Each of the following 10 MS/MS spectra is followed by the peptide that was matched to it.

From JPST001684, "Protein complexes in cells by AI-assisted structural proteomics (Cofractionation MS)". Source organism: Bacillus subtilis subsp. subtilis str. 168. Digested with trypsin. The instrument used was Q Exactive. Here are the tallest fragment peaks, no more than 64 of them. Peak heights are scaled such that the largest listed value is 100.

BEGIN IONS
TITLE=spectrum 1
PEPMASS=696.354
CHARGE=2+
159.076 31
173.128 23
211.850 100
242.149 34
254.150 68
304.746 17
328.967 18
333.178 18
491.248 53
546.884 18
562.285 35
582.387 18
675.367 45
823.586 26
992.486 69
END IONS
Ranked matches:
1. ASIQSTEIAGTGEK | 90%
Modified residues: none; Bond coverage: 6 of 13; Protein: Methyl-accepting chemotaxis protein McpB (mcpB, P39215); Protein's organism: Bacillus subtilis; Observed mass: 1390.693 Da
Fragment assignments: 159.076 b2, 242.149 IQ internal, 254.150 b3-H2O, 333.178 y3, 491.248 y5, 562.285 y6, 675.367 y7, 992.486 y10

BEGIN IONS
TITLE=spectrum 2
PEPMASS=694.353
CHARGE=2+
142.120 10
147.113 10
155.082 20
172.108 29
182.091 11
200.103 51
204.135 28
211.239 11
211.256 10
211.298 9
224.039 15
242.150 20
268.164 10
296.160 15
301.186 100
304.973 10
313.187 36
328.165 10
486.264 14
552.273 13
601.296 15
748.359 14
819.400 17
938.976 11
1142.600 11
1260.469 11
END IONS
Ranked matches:
1. QALQQAFDANPGK | 99%
Modified residues: none; Bond coverage: 9 of 12; Protein: Uncharacterized protein YqkB (yqkB, P54565); Protein's organism: Bacillus subtilis; Observed mass: 1386.691 Da
Fragment assignments: 147.113 y1, 155.082 PG internal, 172.108 a2, 182.091 b2-H2O, 200.103 b2, 204.135 y2, 242.150 LQ internal, 296.160 b3-NH3, 301.186 y3, 313.187 b3, 486.264 y5, 552.273 b5-NH3, 601.296 y6, 748.359 y7, 819.400 y8

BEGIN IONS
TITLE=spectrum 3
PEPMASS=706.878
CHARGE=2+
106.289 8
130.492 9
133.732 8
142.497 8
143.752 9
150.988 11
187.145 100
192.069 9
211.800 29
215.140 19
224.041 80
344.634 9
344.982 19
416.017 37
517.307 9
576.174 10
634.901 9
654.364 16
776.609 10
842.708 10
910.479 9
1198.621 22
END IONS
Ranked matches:
1. TISENTLHTIQR | 90%
Modified residues: none; Bond coverage: 3 of 11; Protein: 5-amino-6-(5-phospho-D-ribitylamino)uracil phosphatase YitU (yitU, P70947); Protein's organism: Bacillus subtilis; Observed mass: 1411.741 Da
Fragment assignments: 187.145 a2, 215.140 b2, 517.307 y4, 654.364 y5, 1198.621 y10

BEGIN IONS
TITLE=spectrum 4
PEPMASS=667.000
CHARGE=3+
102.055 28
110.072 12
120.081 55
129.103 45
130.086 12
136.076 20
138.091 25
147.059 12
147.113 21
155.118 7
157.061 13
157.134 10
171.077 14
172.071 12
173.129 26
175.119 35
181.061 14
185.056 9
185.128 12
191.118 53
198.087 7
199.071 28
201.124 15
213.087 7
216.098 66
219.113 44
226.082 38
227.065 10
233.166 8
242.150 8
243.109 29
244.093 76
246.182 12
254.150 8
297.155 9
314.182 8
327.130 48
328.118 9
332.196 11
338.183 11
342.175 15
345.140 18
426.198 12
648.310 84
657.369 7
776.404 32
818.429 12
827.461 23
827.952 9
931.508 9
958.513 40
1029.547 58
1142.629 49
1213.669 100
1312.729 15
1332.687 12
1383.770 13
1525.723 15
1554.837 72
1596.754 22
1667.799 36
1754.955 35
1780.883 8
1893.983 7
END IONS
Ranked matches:
1. AFIAAC[+71.0371]YQELGKEEEVK | 90%
Protein: Nitric oxide synthase oxygenase (nos, O34453); Protein's organism: Bacillus subtilis; Observed mass: 1997.978 Da
Fragment assignments: 102.055 immonium E, 120.081 immonium F, 129.103 y1-H2O, 130.086 y1-NH3, 136.076 immonium Y, 147.113 y1, 191.118 a2, 219.113 b2, 246.182 y2, 314.182 b3-H2O, 332.196 b3, 648.310 b6, 818.429 y7, 931.508 y8, 1525.723 y12, 1596.754 y13, 1667.799 y14, 1780.883 y15

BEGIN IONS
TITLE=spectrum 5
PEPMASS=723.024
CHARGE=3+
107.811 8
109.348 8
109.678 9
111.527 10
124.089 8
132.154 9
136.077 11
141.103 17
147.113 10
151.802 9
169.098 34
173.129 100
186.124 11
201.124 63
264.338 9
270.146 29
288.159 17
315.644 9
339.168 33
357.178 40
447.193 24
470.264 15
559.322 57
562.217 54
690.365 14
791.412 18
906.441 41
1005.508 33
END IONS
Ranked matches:
1. SLSSIPAYDDIVDTMGQNLK | 90%
Modified residues: none; Bond coverage: 8 of 19; Protein: Polyisoprenyl-teichoic acid--peptidoglycan teichoic acid transferase TagT (tagT, Q7WY78); Protein's organism: Bacillus subtilis; Observed mass: 2166.050 Da
Fragment assignments: 136.077 immonium Y, 141.103 PA-CO internal, 147.113 y1, 169.098 PA internal, 173.129 a2, 201.124 b2, 270.146 b3-H2O, 288.159 b3, 357.178 b4-H2O, 447.193 PAYD internal, 470.264 b5-H2O, 559.322 y5, 562.217 PAYDD internal, 690.365 y6, 791.412 y7, 906.441 y8, 1005.508 y9

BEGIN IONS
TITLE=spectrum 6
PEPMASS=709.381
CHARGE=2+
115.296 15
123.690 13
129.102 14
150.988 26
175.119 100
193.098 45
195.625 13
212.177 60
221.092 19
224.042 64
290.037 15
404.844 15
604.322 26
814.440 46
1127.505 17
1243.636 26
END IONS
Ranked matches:
1. GYLNRPQLTAER | 90%
Modified residues: none; Bond coverage: 3 of 11; Protein: Surfactin synthase subunit 2 (srfAB, Q04747); Protein's organism: Bacillus subtilis; Observed mass: 1416.747 Da
Fragment assignments: 175.119 y1, 193.098 a2, 221.092 b2, 604.322 b5, 814.440 y7, 1243.636 b11

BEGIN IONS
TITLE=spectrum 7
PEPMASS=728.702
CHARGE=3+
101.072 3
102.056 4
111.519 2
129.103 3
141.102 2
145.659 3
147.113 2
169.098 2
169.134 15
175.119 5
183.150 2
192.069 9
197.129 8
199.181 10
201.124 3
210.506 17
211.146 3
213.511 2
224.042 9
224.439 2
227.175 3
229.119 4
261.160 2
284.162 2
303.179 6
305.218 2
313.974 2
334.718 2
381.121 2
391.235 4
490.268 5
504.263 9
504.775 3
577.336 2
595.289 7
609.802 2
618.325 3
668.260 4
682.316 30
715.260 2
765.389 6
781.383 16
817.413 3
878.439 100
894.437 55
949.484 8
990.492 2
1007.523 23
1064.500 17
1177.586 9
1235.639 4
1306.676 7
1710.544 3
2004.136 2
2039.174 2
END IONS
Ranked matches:
1. LIGHSEQELLDAPVSYEAGR | 99%
Modified residues: none; Bond coverage: 12 of 19; Protein: Serine protease Do-like HtrB (htrB, Q9R9I1); Protein's organism: Bacillus subtilis; Observed mass: 2183.084 Da
Fragment assignments: 101.072 immonium Q, 102.056 immonium E, 141.102 AP-CO internal, 169.098 AP internal, 169.134 PV-CO internal, 175.119 y1, 197.129 PV internal, 199.181 a2, 201.124 LD-CO internal, 227.175 b2, 229.119 LD internal, 284.162 PVS internal, 303.179 y3, 490.268 b5-H2O, 504.263 b9++, 595.289 y5, 609.802 b11-NH3++, 618.325 b11++, 682.316 y6, 765.389 b7, 781.383 y7, 878.439 y8, 894.437 b8, 949.484 y9, 990.492 b9-NH3, 1007.523 b9, 1064.500 y10, 1177.586 y11, 1235.639 b11, 1306.676 b12

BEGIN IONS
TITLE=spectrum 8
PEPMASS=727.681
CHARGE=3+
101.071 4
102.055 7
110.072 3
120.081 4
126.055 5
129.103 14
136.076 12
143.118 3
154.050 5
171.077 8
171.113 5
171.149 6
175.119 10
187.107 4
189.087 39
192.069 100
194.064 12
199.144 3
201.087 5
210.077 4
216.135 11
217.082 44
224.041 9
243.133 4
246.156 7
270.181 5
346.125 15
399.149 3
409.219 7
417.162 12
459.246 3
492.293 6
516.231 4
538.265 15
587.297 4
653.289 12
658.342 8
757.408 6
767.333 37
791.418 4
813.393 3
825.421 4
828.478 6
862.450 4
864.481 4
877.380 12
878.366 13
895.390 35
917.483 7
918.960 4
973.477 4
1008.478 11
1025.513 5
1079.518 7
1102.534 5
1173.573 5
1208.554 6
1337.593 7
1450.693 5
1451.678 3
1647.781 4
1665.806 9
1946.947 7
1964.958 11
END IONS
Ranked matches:
1. SEEAVSKLEEALQNDEYAR | 99%
Modified residues: none; Bond coverage: 16 of 18; Protein: Regulatory protein RapG (rapG, O32294); Protein's organism: Bacillus subtilis; Observed mass: 2180.021 Da
Fragment assignments: 101.071 immonium Q, 102.055 immonium E, 136.076 immonium Y, 143.118 AV-CO internal, 171.113 AV internal, 175.119 y1, 187.107 VS internal, 189.087 a2, 201.087 EA internal, 216.135 SK internal, 217.082 b2, 243.133 LE internal, 246.156 y2, 346.125 b3, 399.149 b4-H2O, 409.219 y3, 417.162 b4, 516.231 b5, 538.265 y4, 653.289 y5, 767.333 y6, 813.393 b15-H2O++, 877.380 y7-H2O, 878.366 y7-NH3, 895.390 y7, 973.477 b9, 1008.478 y8, 1079.518 y9, 1102.534 b10, 1173.573 b11, 1208.554 y10, 1337.593 y11, 1450.693 y12, 1647.781 y14-H2O, 1665.806 y14, 1946.947 y17-H2O, 1964.958 y17

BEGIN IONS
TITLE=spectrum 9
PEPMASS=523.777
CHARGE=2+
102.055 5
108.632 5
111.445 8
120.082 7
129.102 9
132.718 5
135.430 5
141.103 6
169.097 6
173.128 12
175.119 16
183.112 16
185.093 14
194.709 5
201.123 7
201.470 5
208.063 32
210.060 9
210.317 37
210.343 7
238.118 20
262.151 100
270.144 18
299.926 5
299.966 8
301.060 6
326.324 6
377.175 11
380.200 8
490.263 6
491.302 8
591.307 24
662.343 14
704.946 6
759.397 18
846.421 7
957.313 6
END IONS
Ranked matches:
1. TVENITDVR | 90%
Modified residues: none; Bond coverage: 3 of 8; Protein: Putative L,D-transpeptidase YciB (yciB, C0SP99); Protein's organism: Bacillus subtilis; Observed mass: 1045.539 Da
Fragment assignments: 102.055 immonium E, 173.128 a2, 175.119 y1, 183.112 b2-H2O, 201.123 b2, 490.263 y4, 846.421 y7

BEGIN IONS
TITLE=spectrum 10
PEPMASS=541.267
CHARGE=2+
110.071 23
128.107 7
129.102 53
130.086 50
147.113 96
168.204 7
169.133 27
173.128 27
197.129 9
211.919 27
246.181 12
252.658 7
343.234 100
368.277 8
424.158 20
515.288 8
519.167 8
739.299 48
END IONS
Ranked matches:
1. VTDHNGDPVK | 90%
Modified residues: none; Bond coverage: 4 of 9; Protein: Copper transport protein CutJ (cutJ, C0SP95); Protein's organism: Bacillus subtilis; Observed mass: 1080.519 Da
Fragment assignments: 110.071 immonium H, 129.102 y1-H2O, 130.086 y1-NH3, 147.113 y1, 169.133 PV-CO internal, 173.128 a2, 197.129 PV internal, 246.181 y2, 343.234 y3, 424.158 DHNG internal, 515.288 y5, 739.299 b7